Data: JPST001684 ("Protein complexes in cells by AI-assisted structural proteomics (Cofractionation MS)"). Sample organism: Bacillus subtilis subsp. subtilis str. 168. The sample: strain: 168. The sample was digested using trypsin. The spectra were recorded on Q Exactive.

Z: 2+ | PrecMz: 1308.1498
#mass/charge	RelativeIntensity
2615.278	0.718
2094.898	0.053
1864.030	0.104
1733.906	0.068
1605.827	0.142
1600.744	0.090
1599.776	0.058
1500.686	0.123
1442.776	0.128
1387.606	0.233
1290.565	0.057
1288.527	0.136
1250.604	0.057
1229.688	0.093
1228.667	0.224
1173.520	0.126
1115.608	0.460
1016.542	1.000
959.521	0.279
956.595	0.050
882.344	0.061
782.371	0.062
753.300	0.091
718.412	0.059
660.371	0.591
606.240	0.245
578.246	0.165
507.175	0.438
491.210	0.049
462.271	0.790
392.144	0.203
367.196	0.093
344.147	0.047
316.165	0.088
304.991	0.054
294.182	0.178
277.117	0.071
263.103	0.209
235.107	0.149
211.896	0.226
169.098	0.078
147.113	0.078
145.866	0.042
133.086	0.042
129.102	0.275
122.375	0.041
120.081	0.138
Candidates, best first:
1. DFEDVFEKYDVIVGPTTPTPAFK | 0.99
Formula: C123H179N25O38; Calculated mass: 2614.2843 Da; Intensity explained: 85%; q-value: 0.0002; Protein match: Glutamyl-tRNA(Gln) amidotransferase subunit A (gatA, O06491); Taxon: Bacillus subtilis; Neutral mass: 2614.285 Da
Peaks accounted for: 1016.542 y10+; 462.271 y4+; 2615.278 parent+; 660.371 y6+; 1115.608 y11+; 507.175 b4+; 959.521 y9+; 129.102 y1-H2O+; 606.240 b5+; 1387.606 b11+; 263.103 b2+; 392.144 b3+; 294.182 y2+; 578.246 a5+; 235.107 a2+; 1605.827 y15+; 120.081 immonium F; 1288.527 b10+; 1442.776 y14+; 1173.520 b9+; 1500.686 b12+; 367.196 int. PTPA; 753.300 b6+; 316.165 int. PAF; 147.113 y1+; 169.098 int. PA; 277.117 int. FE; 882.344 b7+; 1599.776 b13+; 491.210 int. FEDV; 344.147 int. EDV